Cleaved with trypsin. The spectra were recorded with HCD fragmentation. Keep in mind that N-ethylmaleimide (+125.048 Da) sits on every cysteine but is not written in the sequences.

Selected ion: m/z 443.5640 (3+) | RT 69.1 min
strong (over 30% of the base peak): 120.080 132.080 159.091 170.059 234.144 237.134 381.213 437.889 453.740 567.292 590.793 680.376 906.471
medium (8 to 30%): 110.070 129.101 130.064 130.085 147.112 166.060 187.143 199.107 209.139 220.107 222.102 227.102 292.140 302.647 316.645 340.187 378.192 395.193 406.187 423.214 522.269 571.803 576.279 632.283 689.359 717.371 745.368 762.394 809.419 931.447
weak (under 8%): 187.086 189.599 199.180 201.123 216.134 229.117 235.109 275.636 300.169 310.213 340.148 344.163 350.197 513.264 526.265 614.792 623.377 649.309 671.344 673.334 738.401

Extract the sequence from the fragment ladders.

With a charge of 3+, the precursor at m/z 443.5640 amounts to 1327.670 Da as a neutral molecule.

y series (read from the C-terminus; start 19.018, water plus a proton):
y1 147.112: +128.094 = K
y2 234.144: +87.032 = S
y3 381.213: +147.069 = F
y4 567.292: +186.079 = W
y5 680.376: +113.084 = L/I
y6 809.419: +129.043 = E
y7 906.471: +97.052 = P
Delta (MH+ - last y): 422.21 = residues left unassigned

In the b series, reading runs from the N-terminus and begins at a proton (1.007):
b(n) 423.214: +422.207 = residues left unassigned
b(n) 649.309: +226.095 = perhaps E + P (order unknown)
b(n) 762.394: +113.085 = L/I

That gives [gap 422.207]PELWFSK; these steps do not settle the rest. L = Leu or Ile.

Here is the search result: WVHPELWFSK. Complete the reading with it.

- WVH: calculated 422.207, observed 422.207
Calculated mass 1327.671 Da; observed 1327.670 Da.

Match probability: 0.99
Ions assigned: 110.07 is immonium H | 120.08 is immonium F | 129.10 is y1-H2O+ | 130.09 is y1-NH3+ | 147.11 is y1+ | 159.09 is immonium W | 199.11 is PE-CO internal | 209.14 is VH-CO internal | 216.13 is y2-H2O+ | 227.10 is PE internal | 234.14 is y2+ | 235.11 is FS internal | 237.13 is VH internal | 275.64 is y4-NH3++ | 300.17 is LW internal | 340.19 is PEL internal | 381.21 is y3+ | 423.21 is b3+ | 437.89 is p-NH3+++ | 453.74 is y7++ | 513.26 is y8-H2O++ | 522.27 is y8++ | 526.27 is PELW internal | 567.29 is y4+ | 571.80 is y9++ | 576.28 is ELWF internal | 649.31 is b5+ | 673.33 is PELWF internal | 680.38 is y5+ | 762.39 is b6+ | 809.42 is y6+ | 906.47 is y7+